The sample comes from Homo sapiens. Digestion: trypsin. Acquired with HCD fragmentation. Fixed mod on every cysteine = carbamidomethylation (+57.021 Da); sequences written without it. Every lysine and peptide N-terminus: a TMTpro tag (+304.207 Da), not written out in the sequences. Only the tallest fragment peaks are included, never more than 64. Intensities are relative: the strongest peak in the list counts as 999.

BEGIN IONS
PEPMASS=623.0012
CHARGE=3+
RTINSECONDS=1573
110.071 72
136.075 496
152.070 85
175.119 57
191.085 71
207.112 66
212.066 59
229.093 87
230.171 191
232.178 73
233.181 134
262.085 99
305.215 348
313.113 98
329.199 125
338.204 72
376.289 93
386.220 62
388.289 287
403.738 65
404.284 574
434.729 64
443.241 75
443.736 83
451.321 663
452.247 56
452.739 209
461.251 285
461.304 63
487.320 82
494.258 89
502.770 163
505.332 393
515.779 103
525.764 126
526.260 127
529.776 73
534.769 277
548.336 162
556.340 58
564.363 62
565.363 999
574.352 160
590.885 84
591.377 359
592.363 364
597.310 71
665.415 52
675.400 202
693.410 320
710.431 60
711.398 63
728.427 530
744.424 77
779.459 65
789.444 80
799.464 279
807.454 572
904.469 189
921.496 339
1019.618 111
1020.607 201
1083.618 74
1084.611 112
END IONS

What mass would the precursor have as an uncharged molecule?
1865.982 Da = 3 × (m/z − 1.00728).

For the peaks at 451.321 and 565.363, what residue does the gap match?
Subtraction gives 114.042, which matches the residue mass of asparagine (N) (114.043).

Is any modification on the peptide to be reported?
Yes, the peptide is modified: oxidation on M7.

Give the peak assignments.
451.321: y1 +K
565.363: y2 +N
728.427: y3 +Y
799.464: y4 +A
404.284: b1 +V
505.332: b2 +T
592.363: b3 +S
693.410: b4 +T
807.454: b5 +N
921.496: b6 +N
548.336: y2-NH3
711.398: y3-NH3
487.320: b2-H2O
574.352: b3-H2O
675.400: b4-H2O
789.444: b5-H2O
904.469: b6-NH3
376.289: a1
564.363: a3
665.415: a4
779.459: a5
229.093: internal NN
262.085: internal NM[Oxidation]
136.075: imm Y
305.215: whole tag

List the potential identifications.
{"VTSTNNM[Oxidation]AYNK": "confident, 99%"}

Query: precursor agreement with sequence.
Theoretical m/z = 623.0007, thus error = +0.8 ppm.

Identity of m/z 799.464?
m/z 799.464 is due to y4, that is, the last 4 residues (AYNK), charge 1+.

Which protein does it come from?
PDZ and LIM domain protein 5 (PDLIM5, Q96HC4), residues 117 to 127.

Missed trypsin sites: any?
Missed sites: 0.